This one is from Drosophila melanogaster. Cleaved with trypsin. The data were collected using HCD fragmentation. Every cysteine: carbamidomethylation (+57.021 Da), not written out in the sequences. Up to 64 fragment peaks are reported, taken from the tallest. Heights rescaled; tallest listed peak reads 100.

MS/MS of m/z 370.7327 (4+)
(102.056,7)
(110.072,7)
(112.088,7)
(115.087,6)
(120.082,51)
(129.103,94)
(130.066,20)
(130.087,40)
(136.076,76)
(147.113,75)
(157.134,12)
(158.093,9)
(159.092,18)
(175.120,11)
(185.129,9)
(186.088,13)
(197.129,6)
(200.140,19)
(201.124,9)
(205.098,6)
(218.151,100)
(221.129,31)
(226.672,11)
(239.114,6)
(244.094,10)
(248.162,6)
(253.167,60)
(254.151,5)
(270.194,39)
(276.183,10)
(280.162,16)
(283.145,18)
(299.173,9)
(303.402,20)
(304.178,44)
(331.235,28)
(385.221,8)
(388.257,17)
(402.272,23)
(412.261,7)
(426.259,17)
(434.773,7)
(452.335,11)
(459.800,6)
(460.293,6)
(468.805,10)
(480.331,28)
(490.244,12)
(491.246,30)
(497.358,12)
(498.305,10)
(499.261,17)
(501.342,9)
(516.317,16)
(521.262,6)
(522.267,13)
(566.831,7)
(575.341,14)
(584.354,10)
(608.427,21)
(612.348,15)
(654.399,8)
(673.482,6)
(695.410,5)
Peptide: LRPLKNEINAIAK
Confidence: firm
PTMs: none
Molecular formula: C66H118N20O18
Theoretical neutral mass: 1478.8933 Da
Intensity explained: 51%
Bond coverage: 9 of 12
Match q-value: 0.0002
From protein: MICOS complex subunit Mic60 (Mitofilin, P91928)
Taxon: Drosophila melanogaster
Assigned peaks: 102.056 immonium E; 112.088 immonium R-NH3; 129.103 y1-H2O; 130.087 y1-NH3; 147.113 y1; 175.120 b3-H2O(2+); 200.140 y2-H2O; 201.124 y2-NH3; 218.151 y2; 253.167 b2-NH3; 270.194 b2; 299.173 int INA; 331.235 y3; 402.272 y4; 426.259 b7(2+); 452.335 a4; 480.331 b4; 516.317 y5; 566.831 b10-NH3(2+); 575.341 b10(2+); 608.427 b5; 695.410 int PLKNEI